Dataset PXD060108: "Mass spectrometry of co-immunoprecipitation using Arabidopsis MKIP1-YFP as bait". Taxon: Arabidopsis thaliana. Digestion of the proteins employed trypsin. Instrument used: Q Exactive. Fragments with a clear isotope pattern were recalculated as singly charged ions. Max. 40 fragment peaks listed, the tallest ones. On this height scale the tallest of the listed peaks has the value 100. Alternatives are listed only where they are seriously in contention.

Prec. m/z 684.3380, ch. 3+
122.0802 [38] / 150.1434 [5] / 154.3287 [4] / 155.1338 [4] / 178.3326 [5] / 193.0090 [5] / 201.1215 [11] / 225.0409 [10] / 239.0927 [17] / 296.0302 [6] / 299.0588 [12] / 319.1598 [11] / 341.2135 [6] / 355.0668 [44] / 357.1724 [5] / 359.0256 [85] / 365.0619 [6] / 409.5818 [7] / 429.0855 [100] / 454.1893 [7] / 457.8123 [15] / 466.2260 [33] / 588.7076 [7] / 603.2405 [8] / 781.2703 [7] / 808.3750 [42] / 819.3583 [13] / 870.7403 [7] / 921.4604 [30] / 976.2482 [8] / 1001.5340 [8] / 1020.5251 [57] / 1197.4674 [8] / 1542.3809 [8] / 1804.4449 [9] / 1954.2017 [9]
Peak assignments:
201.1215: a2
319.1598: y3
357.1724: b4
454.1893: b5-H2O
466.2260: y4
603.2405: b6
808.3750: y7
921.4604: y8
1020.5251: y9
Match: EVAGDMITDVVLDQVFGDK, 90%
Mods: none; Backbone bonds with an ion: 7 of 18; Measured neutral mass: 2049.992 Da; Order not fixed by the main ion series: E1-G4, D5-M6, I7-V10, D13-V15, G17-K19